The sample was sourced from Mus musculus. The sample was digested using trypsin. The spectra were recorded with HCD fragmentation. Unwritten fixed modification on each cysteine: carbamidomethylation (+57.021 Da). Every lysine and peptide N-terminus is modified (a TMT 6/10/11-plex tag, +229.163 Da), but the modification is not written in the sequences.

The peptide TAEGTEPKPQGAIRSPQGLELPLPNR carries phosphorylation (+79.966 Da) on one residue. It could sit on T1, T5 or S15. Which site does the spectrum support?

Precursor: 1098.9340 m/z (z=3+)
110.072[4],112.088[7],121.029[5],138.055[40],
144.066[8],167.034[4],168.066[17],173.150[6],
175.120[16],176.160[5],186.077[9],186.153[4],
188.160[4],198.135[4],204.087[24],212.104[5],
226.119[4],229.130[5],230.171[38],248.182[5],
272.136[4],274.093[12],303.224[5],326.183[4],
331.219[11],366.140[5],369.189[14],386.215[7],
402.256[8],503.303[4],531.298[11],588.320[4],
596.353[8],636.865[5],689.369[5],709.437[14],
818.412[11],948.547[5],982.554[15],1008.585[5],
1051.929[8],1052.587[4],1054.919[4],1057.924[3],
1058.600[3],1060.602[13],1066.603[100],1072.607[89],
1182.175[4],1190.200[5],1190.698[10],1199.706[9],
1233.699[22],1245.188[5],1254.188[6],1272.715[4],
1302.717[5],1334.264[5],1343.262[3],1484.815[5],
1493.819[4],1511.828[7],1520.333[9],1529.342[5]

Modified at S15: TAEGTEPKPQGAIRS[Phospho]PQGLELPLPNR. b8++ at 636.865, b5 at 689.369 and b6 at 818.412 will fit S15 but will not fit T5. Ion evidence (b1 at 331.219, b3 at 531.298 and b6 at 818.412) fits S15, not T1.

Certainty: secure, 99%
Peak annotations: 112.088 immonium R-NH3, 175.120 y1, 230.171 cleaved tag, 272.136 y2-NH3, 303.224 a1, 331.219 b1, 369.189 y3-NH3, 386.215 y3, 402.256 b2, 503.303 a3, 531.298 b3, 588.320 b4, 596.353 y5, 636.865 b8++, 689.369 b5, 709.437 y6, 818.412 b6, 982.554 b15-H3PO4++, 1008.585 y9, 1190.200 y20-H3PO4++, 1190.698 y20-H3PO4++ iso1, 1233.699 y11, 1272.715 b8, 1302.717 y12-H3PO4